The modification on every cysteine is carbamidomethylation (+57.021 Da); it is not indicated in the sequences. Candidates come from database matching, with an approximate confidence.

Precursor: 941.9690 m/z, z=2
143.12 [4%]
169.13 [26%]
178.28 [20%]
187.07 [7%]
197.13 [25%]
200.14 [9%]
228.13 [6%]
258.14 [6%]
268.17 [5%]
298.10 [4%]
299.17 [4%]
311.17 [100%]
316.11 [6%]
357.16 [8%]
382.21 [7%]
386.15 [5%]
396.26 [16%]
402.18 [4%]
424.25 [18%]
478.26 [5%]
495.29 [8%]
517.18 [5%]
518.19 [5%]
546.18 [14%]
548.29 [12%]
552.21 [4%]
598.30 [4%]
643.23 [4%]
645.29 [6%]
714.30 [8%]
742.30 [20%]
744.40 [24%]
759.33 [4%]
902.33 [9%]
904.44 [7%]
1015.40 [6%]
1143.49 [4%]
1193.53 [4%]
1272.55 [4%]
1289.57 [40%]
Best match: AVPVNIPGACCPVCLQK
Match confidence: strong
PTMs: only the fixed ones
Elemental formula: C80H135N23O23S3
Precursor error: -1.5 ppm
Matched intensity: 58%
Backbone bonds with an ion: 5 of 16
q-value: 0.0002
Organism: Homo sapiens
Precursor neutral mass: 1881.923 Da
Termini: one end was not made by the enzyme
Residues whose order the peaks leave open: A1-P3, V4-I6, P7-C10, P12-V13, C14-K17
Interpreted peaks: [(311.17, "PVN internal"), (1289.57, "y11"), (744.40, "y6"), (424.25, "PVNI internal"), (546.18, "PGACC internal"), (548.29, "y4"), (357.16, "CPV internal"), (382.21, "NIPG internal"), (904.44, "y7"), (645.29, "y11 2+"), (258.14, "y2-NH3"), (386.15, "PGAC internal"), (268.17, "b3"), (517.18, "CCPV internal"), (643.23, "PGACCP internal"), (143.12, "a2"), (402.18, "CLQ internal"), (1272.55, "y11-NH3"), (598.30, "PVCLQ internal")]

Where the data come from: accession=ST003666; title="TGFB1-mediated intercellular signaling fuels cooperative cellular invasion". Source species: Homo sapiens. Recorded for this sample: material: conditioned medium; strain: follower subpopulation. Enzymatic digestion was performed using trypsin. Instrument: Thermo Orbitrap Fusion Lumos Tribrid (fragmentation by HCD).